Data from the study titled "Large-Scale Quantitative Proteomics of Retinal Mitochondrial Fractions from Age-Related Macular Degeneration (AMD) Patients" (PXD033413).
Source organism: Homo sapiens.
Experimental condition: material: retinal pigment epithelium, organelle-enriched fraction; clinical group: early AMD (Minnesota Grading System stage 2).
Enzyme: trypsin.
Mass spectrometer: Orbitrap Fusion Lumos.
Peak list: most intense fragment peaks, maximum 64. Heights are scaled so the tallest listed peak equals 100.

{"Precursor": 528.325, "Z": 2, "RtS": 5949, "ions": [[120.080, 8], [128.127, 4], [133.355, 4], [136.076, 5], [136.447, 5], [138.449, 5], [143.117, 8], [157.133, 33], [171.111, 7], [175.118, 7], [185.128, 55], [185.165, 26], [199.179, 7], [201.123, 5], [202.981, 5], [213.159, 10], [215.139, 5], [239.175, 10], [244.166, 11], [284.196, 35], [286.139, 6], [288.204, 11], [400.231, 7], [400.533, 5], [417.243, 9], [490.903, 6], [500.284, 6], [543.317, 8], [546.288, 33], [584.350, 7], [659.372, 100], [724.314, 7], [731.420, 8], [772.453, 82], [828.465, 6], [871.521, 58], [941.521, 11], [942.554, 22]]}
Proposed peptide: LAVILEELR, probability 99%
PTMs: none | Formula: C48H86N12O14 | Monoisotopic mass: 1054.6386 Da | Intensity explained: 77% | Backbone bonds with an ion: 8 of 8 | Protein: Transmembrane and coiled-coil domain protein 3 (TMCC3, Q9ULS5) | Protein's organism: Homo sapiens
Annotated peaks:
175.118	y1
288.204	y2
417.243	y3
546.288	y4
659.372	y5
772.453	y6
871.521	y7
942.554	y8
185.128	b2
284.196	b3
157.133	a2
143.117	int. AV-CO
171.111	int. AV
185.165	int. VI-CO
213.159	int. VI